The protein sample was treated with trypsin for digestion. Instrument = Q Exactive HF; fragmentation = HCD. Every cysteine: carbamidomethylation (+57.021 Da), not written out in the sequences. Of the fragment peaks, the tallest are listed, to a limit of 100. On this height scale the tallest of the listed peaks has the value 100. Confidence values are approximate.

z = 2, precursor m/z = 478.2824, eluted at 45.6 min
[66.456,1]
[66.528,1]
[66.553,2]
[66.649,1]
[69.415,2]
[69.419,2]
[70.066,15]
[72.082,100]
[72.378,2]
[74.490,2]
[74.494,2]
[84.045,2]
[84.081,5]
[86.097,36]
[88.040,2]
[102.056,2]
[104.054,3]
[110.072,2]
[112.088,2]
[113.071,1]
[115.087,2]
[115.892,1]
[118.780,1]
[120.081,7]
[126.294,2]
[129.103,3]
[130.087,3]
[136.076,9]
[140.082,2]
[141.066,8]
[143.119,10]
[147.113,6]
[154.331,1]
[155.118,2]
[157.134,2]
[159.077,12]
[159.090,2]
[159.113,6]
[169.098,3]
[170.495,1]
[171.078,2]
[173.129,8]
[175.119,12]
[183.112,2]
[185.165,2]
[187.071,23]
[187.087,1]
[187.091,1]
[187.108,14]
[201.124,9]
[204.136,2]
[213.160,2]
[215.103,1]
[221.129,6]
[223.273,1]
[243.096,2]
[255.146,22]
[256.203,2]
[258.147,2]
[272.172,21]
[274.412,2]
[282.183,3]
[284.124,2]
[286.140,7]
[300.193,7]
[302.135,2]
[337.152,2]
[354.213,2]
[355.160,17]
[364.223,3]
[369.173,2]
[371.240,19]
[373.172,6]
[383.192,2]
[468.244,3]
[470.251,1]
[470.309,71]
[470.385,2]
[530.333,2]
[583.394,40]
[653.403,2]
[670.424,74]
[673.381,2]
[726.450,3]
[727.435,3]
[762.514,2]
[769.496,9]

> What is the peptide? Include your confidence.
ADVSIVVPR (confidence 99%)

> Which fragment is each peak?
* 70.066 = immonium P
* 72.082 = immonium V
* 86.097 = immonium L/I
* 88.040 = immonium D
* 112.088 = immonium R-NH3
* 159.077 = a2
* 159.113 = int. VS-CO
* 169.098 = int. VS-H2O
* 173.129 = int. SI-CO
* 175.119 = y1
* 183.112 = int. SI-H2O
* 185.165 = int. IV-CO
* 187.071 = b2
* 187.108 = int. VS
* 201.124 = int. SI
* 213.160 = int. IV
* 215.103 = int. DV
* 255.146 = y2-NH3
* 258.147 = a3
* 272.172 = y2
* 282.183 = int. VSI-H2O
* 284.124 = int. DVS-H2O
* 286.140 = b3
* 300.193 = int. VSI
* 302.135 = int. DVS
* 354.213 = y3-NH3
* 355.160 = b4-H2O
* 371.240 = y3
* 373.172 = b4
* 468.244 = b5-H2O
* 470.309 = y4
* 583.394 = y5
* 653.403 = y6-NH3
* 670.424 = y6
* 769.496 = y7